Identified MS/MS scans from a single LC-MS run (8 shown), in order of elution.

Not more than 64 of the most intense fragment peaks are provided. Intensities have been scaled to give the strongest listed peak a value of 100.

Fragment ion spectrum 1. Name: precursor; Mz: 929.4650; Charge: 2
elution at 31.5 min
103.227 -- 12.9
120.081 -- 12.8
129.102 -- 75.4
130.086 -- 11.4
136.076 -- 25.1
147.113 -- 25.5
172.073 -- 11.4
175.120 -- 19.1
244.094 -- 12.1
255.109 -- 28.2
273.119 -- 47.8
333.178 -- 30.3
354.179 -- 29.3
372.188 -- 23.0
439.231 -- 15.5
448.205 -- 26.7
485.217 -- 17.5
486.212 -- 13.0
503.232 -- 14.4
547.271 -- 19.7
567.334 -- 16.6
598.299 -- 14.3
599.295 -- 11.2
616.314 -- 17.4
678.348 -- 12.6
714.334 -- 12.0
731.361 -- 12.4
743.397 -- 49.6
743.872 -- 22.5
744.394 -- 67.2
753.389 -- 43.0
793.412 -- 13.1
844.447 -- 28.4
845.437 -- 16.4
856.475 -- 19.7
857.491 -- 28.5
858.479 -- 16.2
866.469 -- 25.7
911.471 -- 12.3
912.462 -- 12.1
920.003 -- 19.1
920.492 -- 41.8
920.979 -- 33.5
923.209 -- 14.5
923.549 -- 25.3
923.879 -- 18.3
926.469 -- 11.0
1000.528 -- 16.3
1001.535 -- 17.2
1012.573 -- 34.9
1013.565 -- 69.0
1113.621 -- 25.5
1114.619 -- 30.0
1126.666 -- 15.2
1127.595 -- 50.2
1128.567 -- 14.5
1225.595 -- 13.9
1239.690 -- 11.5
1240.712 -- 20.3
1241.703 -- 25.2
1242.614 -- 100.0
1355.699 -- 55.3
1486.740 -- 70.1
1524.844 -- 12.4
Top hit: GNTVMIDNFLGEKYTR 99%
Monoisotopic mass: 1856.9091 Da
Explained intensity: 43%
Bond coverage: 11 of 15
Peak assignments: 175.120 y1+ +R; 439.231 y3+ +YT; 567.334 y4+ +K; 753.389 y6+ +GE; 866.469 y7+ +L; 1127.595 y9+ +NF; 1242.614 y10+ +D; 1355.699 y11+ +I; 678.348 y11++; 1486.740 y12+ +M; 743.872 y12++; 793.412 y13++ +V; 172.073 b2+ +GN; 273.119 b3+ +T; 372.188 b4+ +V; 503.232 b5+ +M; 616.314 b6+ +I; 1225.595 y10-NH3+; 255.109 b3-H2O+; 354.179 b4-H2O+; 485.217 b5-H2O+; 598.299 b6-H2O+; 599.295 b6-NH3+; 120.081 imm(F); 136.076 imm(Y)
Probably mixed in: KMNELNIGVLPVVDGEK [z=2] - 147.113 y1+; 333.178 y3+; 448.205 y4+; 547.271 y5+; 743.397 y7+; 856.475 y8+; 1012.573 y10+; 1239.690 y12+

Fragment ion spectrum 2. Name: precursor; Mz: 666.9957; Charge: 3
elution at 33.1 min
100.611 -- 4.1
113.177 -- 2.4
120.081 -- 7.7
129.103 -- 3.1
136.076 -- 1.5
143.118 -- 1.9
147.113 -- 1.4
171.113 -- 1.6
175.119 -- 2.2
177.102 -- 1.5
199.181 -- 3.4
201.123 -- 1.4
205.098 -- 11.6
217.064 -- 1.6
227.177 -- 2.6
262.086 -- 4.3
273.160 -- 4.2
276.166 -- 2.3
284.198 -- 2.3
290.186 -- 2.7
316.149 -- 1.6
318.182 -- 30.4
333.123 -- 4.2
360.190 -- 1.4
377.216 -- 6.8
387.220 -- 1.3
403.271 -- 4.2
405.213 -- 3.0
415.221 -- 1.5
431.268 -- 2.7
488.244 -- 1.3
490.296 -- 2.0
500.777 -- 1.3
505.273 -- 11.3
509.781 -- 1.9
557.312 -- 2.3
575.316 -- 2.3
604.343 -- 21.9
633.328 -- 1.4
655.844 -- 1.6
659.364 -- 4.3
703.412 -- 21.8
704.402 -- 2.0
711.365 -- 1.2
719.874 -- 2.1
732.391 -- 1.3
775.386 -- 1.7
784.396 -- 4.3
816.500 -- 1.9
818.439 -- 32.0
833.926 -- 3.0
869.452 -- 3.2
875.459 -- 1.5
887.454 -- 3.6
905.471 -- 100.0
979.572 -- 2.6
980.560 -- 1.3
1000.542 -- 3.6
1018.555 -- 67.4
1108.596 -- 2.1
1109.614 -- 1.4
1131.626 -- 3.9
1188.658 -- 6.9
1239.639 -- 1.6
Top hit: M[Oxidation]NAVEQAMEYIKTNNVK 90%
Monoisotopic mass: 1997.9550 Da
Explained intensity: 15%
Bond coverage: 12 of 16
Peak assignments: 147.113 y1+ +K; 575.316 y5+; 703.412 y6+ +K; 816.500 y7+ +I; 979.572 y8+ +Y; 1108.596 y9+ +E; 1239.639 y10+ +M; 655.844 y11++ +A; 719.874 y12++ +Q; 784.396 y13++ +E; 833.926 y14++ +V; 869.452 y15++ +A; 262.086 b2+ +M[Oxidation]N; 333.123 b3+ +A; 129.103 y1-H2O+; 557.312 y5-H2O+; 711.365 y12-NH3++; 775.386 y13-H2O++; 136.076 imm(Y)

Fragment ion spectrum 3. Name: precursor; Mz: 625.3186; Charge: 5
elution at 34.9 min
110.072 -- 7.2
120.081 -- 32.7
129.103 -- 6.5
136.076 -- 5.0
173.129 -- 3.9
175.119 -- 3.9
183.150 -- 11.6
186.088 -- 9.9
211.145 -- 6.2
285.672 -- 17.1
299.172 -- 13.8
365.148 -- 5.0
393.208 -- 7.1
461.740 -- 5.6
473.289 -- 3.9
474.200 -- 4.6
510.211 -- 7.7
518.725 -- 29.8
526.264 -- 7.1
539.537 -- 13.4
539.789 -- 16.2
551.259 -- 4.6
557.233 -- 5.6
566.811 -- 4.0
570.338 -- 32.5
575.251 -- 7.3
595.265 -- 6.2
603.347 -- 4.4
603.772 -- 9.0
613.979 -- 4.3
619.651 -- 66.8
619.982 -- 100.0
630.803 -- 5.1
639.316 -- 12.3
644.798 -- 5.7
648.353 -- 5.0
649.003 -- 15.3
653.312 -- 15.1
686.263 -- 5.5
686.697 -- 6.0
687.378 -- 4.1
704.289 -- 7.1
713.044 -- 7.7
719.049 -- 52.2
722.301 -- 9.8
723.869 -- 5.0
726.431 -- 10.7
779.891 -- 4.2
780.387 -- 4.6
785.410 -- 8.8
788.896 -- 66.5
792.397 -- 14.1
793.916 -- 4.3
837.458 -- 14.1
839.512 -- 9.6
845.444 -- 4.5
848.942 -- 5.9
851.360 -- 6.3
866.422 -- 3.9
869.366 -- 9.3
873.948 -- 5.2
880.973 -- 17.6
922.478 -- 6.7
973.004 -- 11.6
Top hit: ETGGFTEFVPLTFLHENAPLHHMDRVK 90%
Monoisotopic mass: 3121.5444 Da
Explained intensity: 29%
Bond coverage: 12 of 26
Peak assignments: 648.353 y5+; 785.410 y6+ +H; 393.208 y6++; 922.478 y7+ +H; 461.740 y7++; 566.811 y9++ +PL; 723.869 y12++ +ENA; 792.397 y13++ +H; 848.942 y14++ +L; 973.004 y16++ +TF; 649.003 y16+++; 686.697 y17+++ +L; 719.049 y18+++ +P; 722.301 b7+; 869.366 b8+ +F; 129.103 y1-H2O+; 474.200 b5-H2O+; 575.251 b6-H2O+; 704.289 b7-H2O+; 851.360 b8-H2O+; 110.072 imm(H); 120.081 imm(F)

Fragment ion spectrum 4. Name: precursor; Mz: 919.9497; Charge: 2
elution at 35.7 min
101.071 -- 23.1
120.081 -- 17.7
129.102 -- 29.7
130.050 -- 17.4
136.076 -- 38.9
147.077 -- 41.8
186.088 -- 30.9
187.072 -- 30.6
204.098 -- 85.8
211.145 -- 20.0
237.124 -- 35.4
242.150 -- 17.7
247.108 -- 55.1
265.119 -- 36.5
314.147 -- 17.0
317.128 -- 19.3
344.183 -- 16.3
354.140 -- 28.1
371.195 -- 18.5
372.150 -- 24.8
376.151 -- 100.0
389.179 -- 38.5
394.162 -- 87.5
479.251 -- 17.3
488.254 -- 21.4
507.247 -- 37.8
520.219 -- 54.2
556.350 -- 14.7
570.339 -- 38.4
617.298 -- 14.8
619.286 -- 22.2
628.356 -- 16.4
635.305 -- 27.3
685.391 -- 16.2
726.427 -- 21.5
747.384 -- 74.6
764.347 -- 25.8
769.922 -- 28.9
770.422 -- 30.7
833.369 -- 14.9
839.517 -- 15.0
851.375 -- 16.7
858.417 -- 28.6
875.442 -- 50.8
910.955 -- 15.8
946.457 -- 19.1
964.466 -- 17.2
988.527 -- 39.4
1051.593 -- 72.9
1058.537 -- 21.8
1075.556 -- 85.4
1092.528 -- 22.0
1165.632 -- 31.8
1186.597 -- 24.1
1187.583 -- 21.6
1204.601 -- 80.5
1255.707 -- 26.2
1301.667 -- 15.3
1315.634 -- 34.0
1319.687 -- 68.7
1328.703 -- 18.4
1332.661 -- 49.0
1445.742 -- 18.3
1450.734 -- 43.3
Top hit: YTELQESLQKVMGQGQ 99%
Monoisotopic mass: 1837.8880 Da
Explained intensity: 78%
Bond coverage: 13 of 15
Peak assignments: 147.077 y1+ +Q; 204.098 y2+ +G; 389.179 y4+ +GQ; 520.219 y5+ +M; 619.286 y6+ +V; 747.384 y7+ +K; 875.442 y8+ +Q; 988.527 y9+ +L; 1075.556 y10+ +S; 1204.601 y11+ +E; 1332.661 y12+ +Q; 1445.742 y13+ +L; 265.119 b2+ +YT; 394.162 b3+ +E; 507.247 b4+ +L; 635.305 b5+ +Q; 764.347 b6+ +E; 851.375 b7+ +S; 964.466 b8+ +L; 1092.528 b9+ +Q; 1319.687 b11+ +KV; 1450.734 b12+ +M; 130.050 y1-NH3+; 187.072 y2-NH3+; 314.147 y3-H2O+; 372.150 y4-NH3+; 858.417 y8-NH3+; 1058.537 y10-NH3+; 1186.597 y11-H2O+; 1187.583 y11-NH3+; 1315.634 y12-NH3+; 247.108 b2-H2O+; 376.151 b3-H2O+; 617.298 b5-H2O+; 833.369 b7-H2O+; 946.457 b8-H2O+; 1301.667 b11-H2O+; 237.124 a2+; 479.251 a4+; 910.955 prec-H2O++; 242.150 int. LQ; 317.128 int. MGQ; 344.183 int. TEL; 371.195 int. ELQ; 101.071 imm(Q); 136.076 imm(Y)
Probably mixed in: QGIPLYNPDIGVPLGQR [z=2] - 186.088 b2+; 570.339 y5+; 726.427 y7+; 839.517 y8+; 1051.593 y10+; 1165.632 y11+; 1328.703 y12+

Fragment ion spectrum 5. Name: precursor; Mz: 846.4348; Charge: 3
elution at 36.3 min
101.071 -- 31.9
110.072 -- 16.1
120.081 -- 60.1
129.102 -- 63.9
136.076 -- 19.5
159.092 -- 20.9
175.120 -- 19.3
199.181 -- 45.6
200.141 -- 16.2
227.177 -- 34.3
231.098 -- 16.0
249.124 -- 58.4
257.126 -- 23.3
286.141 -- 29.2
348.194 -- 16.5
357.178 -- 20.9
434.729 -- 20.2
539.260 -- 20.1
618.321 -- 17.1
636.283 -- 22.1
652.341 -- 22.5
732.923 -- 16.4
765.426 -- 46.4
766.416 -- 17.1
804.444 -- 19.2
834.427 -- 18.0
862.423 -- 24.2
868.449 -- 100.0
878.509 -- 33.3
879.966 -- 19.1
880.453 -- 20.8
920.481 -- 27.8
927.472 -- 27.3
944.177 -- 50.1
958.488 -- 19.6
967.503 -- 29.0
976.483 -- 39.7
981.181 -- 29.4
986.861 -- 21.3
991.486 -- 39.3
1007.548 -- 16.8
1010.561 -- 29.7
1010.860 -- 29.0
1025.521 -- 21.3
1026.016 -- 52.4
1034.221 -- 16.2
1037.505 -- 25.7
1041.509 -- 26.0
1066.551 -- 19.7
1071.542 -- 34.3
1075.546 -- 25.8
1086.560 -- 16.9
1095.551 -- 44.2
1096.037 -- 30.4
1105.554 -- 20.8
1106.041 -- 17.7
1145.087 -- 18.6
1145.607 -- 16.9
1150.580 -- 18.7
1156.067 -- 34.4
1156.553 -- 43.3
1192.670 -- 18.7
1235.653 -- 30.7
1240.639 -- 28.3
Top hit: LLTEVENAANEISWVPEHMKAR 90%
Monoisotopic mass: 2536.2744 Da
Explained intensity: 23%
Bond coverage: 6 of 21
Peak assignments: 175.120 y1+ +R; 868.449 y7+; 434.729 y7++; 1240.639 y10+ +SWV; 834.427 y14++; 991.486 y17++ +ENA; 1156.067 y20++ +TEV; 227.177 b2+ +LL; 199.181 a2+; 257.126 int. NAA; 357.178 int. NEI; 110.072 imm(H); 159.092 imm(W)

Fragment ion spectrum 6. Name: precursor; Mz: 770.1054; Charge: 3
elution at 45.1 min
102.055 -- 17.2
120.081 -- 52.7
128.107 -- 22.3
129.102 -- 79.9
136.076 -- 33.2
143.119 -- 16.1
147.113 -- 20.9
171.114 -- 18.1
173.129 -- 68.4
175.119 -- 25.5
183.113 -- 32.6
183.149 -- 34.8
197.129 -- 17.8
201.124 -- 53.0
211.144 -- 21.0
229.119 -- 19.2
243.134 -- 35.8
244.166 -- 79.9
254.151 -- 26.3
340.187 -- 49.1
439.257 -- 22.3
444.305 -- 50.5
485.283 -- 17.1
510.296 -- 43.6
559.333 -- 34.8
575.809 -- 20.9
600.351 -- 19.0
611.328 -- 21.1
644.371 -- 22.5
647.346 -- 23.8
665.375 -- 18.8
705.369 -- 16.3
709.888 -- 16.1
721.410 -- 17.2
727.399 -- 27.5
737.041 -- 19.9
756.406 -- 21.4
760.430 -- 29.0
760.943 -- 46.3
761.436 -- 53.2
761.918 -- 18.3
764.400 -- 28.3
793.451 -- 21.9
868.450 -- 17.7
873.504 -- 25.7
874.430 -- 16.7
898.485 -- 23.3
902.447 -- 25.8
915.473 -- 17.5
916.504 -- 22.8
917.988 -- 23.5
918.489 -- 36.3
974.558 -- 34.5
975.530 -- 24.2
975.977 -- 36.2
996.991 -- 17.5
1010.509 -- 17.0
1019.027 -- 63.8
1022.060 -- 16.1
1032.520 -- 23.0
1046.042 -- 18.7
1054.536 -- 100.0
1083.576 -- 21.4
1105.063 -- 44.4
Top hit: KHETLAIVEEALTIIENRTK 90%
Monoisotopic mass: 2307.2798 Da
Explained intensity: 19%
Bond coverage: 11 of 19
Peak assignments: 147.113 y1+ +K; 647.346 y5+; 760.430 y6+ +I; 873.504 y7+ +I; 974.558 y8+ +T; 644.371 y11++ +EAL; 1022.060 y18++; 727.399 y19+++ +H; 793.451 b7+; 575.809 b10++ +VEE; 611.328 b11++ +A; 129.102 y1-H2O+; 709.888 b13-NH3++; 102.055 imm(E)

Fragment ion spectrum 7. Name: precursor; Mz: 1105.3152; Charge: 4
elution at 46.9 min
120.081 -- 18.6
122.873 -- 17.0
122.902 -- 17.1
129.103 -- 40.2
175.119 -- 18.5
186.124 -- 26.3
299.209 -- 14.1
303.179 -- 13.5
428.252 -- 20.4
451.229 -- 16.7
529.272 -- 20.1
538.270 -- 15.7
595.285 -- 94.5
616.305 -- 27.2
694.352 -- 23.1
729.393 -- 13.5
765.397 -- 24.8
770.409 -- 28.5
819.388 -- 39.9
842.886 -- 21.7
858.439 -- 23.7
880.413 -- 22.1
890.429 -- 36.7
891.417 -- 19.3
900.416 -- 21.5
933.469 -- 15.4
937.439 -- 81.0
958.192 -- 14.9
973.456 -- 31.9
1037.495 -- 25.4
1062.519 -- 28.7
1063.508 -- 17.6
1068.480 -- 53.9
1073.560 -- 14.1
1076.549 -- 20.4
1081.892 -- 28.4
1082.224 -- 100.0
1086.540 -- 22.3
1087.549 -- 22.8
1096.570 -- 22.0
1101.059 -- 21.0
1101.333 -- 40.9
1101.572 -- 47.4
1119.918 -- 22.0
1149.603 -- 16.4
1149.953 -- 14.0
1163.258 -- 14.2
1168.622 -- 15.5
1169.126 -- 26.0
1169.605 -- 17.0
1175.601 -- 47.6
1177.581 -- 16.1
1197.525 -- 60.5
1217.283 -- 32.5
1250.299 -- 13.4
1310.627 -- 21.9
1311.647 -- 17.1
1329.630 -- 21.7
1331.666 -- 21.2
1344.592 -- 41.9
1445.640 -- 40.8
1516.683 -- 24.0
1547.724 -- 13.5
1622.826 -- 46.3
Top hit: GKLENEVYEIPYEQDFKIALLKLHSMGADIDELSPEQR 99%
Monoisotopic mass: 4417.2152 Da
Explained intensity: 39%
Bond coverage: 20 of 37
Peak assignments: 175.119 y1+ +R; 303.179 y2+ +Q; 529.272 y4+ +PE; 616.305 y5+ +S; 729.393 y6+ +L; 858.439 y7+ +E; 973.456 y8+ +D; 1086.540 y9+ +I; 1329.630 y12+ +GAD; 1547.724 y14+ +SM; 842.886 y15++ +H; 1076.549 y19++; 1168.622 y21++ +IA; 1081.892 y28+++; 186.124 b2+ +GK; 299.209 b3+ +L; 428.252 b4+ +E; 770.409 b7+ +NEV; 933.469 b8+ +Y; 1062.519 b9+ +E; 1175.601 b10+ +I; 890.429 y16-H2O++; 1101.059 prec-NH3++++; 120.081 imm(F); 1082.224 y28+++ isotope; 1087.549 y9+ isotope; 1169.126 y21++ isotope

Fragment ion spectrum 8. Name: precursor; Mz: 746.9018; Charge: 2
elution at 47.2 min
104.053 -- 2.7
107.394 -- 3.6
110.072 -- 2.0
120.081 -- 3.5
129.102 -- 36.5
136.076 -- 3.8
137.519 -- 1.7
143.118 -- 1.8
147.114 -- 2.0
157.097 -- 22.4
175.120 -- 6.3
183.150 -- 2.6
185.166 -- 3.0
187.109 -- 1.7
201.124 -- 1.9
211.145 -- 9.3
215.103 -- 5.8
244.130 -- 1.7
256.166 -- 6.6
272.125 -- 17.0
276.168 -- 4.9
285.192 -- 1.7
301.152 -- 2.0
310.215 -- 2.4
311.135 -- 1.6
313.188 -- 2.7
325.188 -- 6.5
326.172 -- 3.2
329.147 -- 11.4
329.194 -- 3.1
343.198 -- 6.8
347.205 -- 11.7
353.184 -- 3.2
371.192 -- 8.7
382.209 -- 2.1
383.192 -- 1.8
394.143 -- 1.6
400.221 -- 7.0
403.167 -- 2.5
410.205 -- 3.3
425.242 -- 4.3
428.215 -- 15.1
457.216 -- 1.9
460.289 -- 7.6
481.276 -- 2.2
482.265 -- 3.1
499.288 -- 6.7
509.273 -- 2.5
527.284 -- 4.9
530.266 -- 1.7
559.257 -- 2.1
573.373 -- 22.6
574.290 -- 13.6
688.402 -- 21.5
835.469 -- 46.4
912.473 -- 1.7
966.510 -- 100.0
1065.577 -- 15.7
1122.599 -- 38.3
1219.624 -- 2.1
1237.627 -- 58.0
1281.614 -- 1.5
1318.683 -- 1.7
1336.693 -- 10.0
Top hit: GVVDGVMFDLLATR 99%
Monoisotopic mass: 1491.7755 Da
Explained intensity: 83%
Bond coverage: 12 of 13
Peak assignments: 175.120 y1+ +R; 276.168 y2+ +T; 347.205 y3+ +A; 460.289 y4+ +L; 573.373 y5+ +L; 688.402 y6+ +D; 835.469 y7+ +F; 966.510 y8+ +M; 1065.577 y9+ +V; 1122.599 y10+ +G; 1237.627 y11+ +D; 1336.693 y12+ +V; 157.097 b2+ +GV; 256.166 b3+ +V; 371.192 b4+ +D; 428.215 b5+ +G; 527.284 b6+ +V; 1318.683 b13+; 329.194 y3-H2O+; 1219.624 y11-H2O+; 353.184 b4-H2O+; 410.205 b5-H2O+; 509.273 b6-H2O+; 129.102 a2+; 343.198 a4+; 400.221 a5+; 499.288 a6+; 187.109 int. VD-CO; 215.103 int. VD; 272.125 int. VDG; 394.143 int. MFD; 403.167 int. DGVM; 104.053 imm(M); 120.081 imm(F)

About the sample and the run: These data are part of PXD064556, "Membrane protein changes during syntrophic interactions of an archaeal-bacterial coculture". Species in the dataset: Nitratidesulfovibrio vulgaris str. Hildenborough and Methanococcus maripaludis S2. Experimental condition: treatment: monoculture; material: whole cells; medium: CCMA medium, anaerobic, 37 °C; time: stationary phase. Cleaved with trypsin. Acquired on Orbitrap Exploris 480 with HCD.